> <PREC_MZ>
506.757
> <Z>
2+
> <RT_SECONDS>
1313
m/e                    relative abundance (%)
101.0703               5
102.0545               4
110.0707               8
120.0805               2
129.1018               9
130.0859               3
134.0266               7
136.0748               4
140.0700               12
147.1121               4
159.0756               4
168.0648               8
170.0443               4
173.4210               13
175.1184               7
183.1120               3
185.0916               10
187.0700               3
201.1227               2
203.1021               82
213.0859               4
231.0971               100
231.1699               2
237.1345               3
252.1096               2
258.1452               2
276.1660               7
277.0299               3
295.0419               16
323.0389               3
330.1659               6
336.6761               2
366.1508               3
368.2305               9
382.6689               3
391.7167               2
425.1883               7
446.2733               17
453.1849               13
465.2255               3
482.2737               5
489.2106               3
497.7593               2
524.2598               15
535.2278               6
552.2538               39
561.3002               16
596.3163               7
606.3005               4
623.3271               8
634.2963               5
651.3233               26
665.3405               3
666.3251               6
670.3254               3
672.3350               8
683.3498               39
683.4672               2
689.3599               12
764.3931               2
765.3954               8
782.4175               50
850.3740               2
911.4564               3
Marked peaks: y2 +VL 231.17 | y3 +H 368.23 | y4 +N 482.27 | y5 +N 596.32 | y6 +S 683.35 | y7 +V 782.42 | y7++ 391.72 | y8 +E 911.46 | b2 +TE 231.10 | b3 +V 330.17 | y6-H2O 665.34 | y6-NH3 666.33 | y7-NH3 765.40 | b2-H2O 213.09 | b7-H2O++ 382.67 | a2 203.10 | precursor-H2O++ 497.76 | int HV 237.13 | int NH 252.11 | int NNH 366.15 | int SNNH 453.18 | immonium E 102.05 | immonium H 110.07
Leading candidate: TEVSNNHVL
Confidence: almost certain, 99%
Formula: C42H69N13O16
Calculated monoisotopic mass: 1011.4985 Da
Matched intensity: 54%
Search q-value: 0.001
Precursor neutral mass: 1011.499 Da
Residues the ladder does not order: V8-L9

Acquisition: Sample species: Homo sapiens. Recorded for this sample: strain: adipose-derived mesenchymal stromal cells; material: conditioned medium; treatment: none (resting); extract: proteins retained on 3 kDa filter. Enzyme used for proteolysis: trypsin. Which instrument? Orbitrap Fusion.